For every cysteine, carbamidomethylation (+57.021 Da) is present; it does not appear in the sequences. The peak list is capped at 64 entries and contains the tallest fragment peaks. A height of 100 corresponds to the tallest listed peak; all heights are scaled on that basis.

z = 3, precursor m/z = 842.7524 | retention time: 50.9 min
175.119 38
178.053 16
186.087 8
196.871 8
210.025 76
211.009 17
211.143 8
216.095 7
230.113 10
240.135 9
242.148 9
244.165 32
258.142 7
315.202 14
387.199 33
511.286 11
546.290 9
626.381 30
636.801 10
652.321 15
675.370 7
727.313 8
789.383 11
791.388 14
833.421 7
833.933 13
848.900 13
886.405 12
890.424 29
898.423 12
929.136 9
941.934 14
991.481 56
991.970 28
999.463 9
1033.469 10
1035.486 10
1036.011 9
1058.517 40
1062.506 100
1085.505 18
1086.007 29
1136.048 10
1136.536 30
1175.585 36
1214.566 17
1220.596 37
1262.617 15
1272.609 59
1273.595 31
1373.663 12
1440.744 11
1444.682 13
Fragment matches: [(175.119, "y1"), (240.135, "internal PAA"), (258.142, "internal GVT"), (387.199, "y3"), (636.801, "y11^2"), (652.321, "y5"), (791.388, "y14^2"), (848.900, "y15^2"), (886.405, "y7"), (898.423, "y16^2"), (941.934, "y17^2"), (991.481, "y18^2"), (1033.469, "y8"), (1085.505, "y20^2"), (1086.007, "y20^2 13C"), (1136.048, "y21^2"), (1272.609, "y11"), (1373.663, "y12"), (1444.682, "y13")]
Top candidate: VGVTTSVSVDHATPAAFYAHQPDR
ID confidence: almost certain
Modified residues: none; Calculated monoisotopic mass: 2525.2299 Da; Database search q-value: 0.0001

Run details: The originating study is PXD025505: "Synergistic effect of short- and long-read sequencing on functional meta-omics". Conditions of this sample: organism: human gut metagenome; material: feces; clinical group: healthy; extract: protein fraction from sequential DNA/RNA/protein extraction, in-gel tryptic digest. The proteins underwent trypsin digestion. Spectra from Q Exactive HF.